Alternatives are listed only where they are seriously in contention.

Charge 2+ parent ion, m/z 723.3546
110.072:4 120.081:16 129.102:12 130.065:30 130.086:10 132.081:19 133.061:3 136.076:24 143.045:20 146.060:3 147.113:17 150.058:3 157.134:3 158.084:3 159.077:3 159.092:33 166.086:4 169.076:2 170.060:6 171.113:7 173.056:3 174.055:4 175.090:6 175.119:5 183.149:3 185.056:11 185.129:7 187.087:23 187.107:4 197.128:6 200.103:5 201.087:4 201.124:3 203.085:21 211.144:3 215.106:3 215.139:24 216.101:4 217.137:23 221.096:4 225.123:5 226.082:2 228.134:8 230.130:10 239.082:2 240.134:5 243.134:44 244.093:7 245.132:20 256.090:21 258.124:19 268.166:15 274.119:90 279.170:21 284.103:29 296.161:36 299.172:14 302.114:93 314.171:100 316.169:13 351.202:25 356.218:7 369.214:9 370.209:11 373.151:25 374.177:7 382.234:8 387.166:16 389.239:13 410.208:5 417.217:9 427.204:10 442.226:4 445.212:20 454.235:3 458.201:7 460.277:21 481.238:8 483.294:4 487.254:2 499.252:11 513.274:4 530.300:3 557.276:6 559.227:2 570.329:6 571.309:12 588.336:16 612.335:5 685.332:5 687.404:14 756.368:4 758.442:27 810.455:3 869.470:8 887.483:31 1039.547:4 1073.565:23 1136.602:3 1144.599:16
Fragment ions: internal ALE 314.17, b2 302.11, a2 274.12, internal ALE-18 296.16, immonium W 159.09, y8 887.48, b2-18 284.10, y7 758.44, b3 373.15, y9 1073.57, y4 460.28, y1 147.11, y10 1144.60, y5 588.34, internal AWE 387.17, internal AVQ 299.17, y6 687.40, y3 389.24, y1-18 129.10, y5-17 571.31, internal AVQA 370.21, y1-17 130.09, y8-18 869.47, internal AWEA 458.20, y5-18 570.33, b4 559.23
Best match: DWAWEAVQALEK
Match probability: 99%
Close rivals: none in contention
Modified residues: none | Precursor error: -2.8 ppm | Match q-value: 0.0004 | Observed mass: 1444.695 Da | Stretches of unproven order: D1-W2, L10-E11

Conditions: Species listed for the study: Spodoptera frugiperda and Trichoplusia ni. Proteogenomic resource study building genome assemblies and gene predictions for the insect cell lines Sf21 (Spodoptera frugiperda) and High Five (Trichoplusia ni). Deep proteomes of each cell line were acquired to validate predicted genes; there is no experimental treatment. Experimental condition: strain: Sf21; material: cells; extract: tryptic peptides, high pH reversed-phase prefractionated; method: MaxQuant Andromeda peak list, HCD FTMS. Cleavage enzyme: trypsin. Charge deconvolution was applied to those fragments whose charge was readable.